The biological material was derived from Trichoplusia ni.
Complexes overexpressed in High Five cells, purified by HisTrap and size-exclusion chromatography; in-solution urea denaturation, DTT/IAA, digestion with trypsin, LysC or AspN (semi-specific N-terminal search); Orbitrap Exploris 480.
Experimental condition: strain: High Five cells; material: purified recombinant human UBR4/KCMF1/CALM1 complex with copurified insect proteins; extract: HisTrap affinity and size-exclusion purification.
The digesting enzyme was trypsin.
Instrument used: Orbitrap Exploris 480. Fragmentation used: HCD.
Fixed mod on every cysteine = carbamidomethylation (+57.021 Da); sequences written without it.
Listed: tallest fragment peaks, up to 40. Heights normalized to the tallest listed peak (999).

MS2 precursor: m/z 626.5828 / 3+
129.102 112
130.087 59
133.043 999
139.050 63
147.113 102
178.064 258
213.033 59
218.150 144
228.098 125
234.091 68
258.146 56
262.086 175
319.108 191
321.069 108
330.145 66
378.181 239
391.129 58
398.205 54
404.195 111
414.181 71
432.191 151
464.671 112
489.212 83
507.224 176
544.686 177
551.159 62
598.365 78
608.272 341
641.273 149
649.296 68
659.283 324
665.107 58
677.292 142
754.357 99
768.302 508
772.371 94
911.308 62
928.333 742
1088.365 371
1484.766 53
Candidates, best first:
  TCGLTGSLCCCTECAK [99%]
Modifications: only the fixed ones
Monoisotopic mass: 1876.7246 Da
Mass error: +1.0 ppm
Share of listed intensity explained: 85%
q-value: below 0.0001
Source protein: HECT-type E3 ubiquitin transferase (LOC113492745, A0A7E5VD20)
Location: 1148-1163
Residues whose order the peaks leave open: T1-C2, T5-S7
Interpreted peaks:
| m/z | ion |
|---|---|
| 147.113 | y1 |
| 218.150 | y2 |
| 378.181 | y3 |
| 507.224 | y4 |
| 608.272 | y5 |
| 768.302 | y6 |
| 928.333 | y7 |
| 464.671 | y7²⁺ |
| 1088.365 | y8 |
| 544.686 | y8²⁺ |
| 262.086 | b2 |
| 319.108 | b3 |
| 432.191 | b4 |
| 677.292 | b7 |
| 129.102 | y1-H2O |
| 130.087 | y1-NH3 |
| 489.212 | y4-H2O |
| 911.308 | y7-NH3 |
| 414.181 | b4-H2O |
| 659.283 | b7-H2O |
| 772.371 | b8-H2O |
| 234.091 | a2 |
| 404.195 | a4 |
| 649.296 | a7 |
| 258.146 | internal GSL |
| 321.069 | internal CC |
| 391.129 | internal CTE |
| 551.159 | internal CCTE |
| 133.043 | imm C(cam) |